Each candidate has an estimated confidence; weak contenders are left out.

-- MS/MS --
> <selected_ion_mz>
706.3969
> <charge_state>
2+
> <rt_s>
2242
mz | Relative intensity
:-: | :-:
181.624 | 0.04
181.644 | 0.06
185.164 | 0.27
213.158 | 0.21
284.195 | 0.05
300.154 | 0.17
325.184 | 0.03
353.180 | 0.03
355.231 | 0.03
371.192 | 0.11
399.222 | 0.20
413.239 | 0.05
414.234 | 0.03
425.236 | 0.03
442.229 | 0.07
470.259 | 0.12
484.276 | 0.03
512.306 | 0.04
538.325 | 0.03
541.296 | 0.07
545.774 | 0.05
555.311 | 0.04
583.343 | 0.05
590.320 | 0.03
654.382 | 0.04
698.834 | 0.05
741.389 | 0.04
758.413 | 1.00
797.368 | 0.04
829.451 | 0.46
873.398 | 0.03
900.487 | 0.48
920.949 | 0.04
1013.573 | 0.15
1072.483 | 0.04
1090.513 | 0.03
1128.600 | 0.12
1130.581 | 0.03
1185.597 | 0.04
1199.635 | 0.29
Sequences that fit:
#1 VIADLAAPATSINR | 99%
Modified residues: none
Molecular formula: C61H106N18O20
Calculated mass: 1410.7831 Da
Error: -2.7 ppm
Backbone bonds with an ion: 7 of 13
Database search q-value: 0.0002
Species: Saccharomyces cerevisiae
Neutral mass: 1410.779 Da
Peptide ends: one end was not made by the enzyme
Annotation: 185.164 = a2; 213.158 = b2; 284.195 = b3; 300.154 = internal IAD; 371.192 = y7-17^2; 399.222 = b4; 413.239 = internal IADL; 442.229 = y9-17^2; 470.259 = internal PATSI; 512.306 = b5; 583.343 = b6; 590.320 = y5; 654.382 = b7; 741.389 = y7-17; 758.413 = y7; 829.451 = y8; 900.487 = y9; 1013.573 = y10; 1128.600 = y11; 1199.635 = y12

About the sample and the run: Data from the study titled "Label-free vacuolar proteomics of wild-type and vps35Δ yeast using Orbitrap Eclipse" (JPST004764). In terms of species, the sample is from Saccharomyces cerevisiae. Sample conditions: strain: BY4741; material: isolated vacuoles; genotype: vps35 deletion; time: stationary phase. enzyme=trypsin. The instrument was Orbitrap Eclipse, and the fragmentation method was HCD.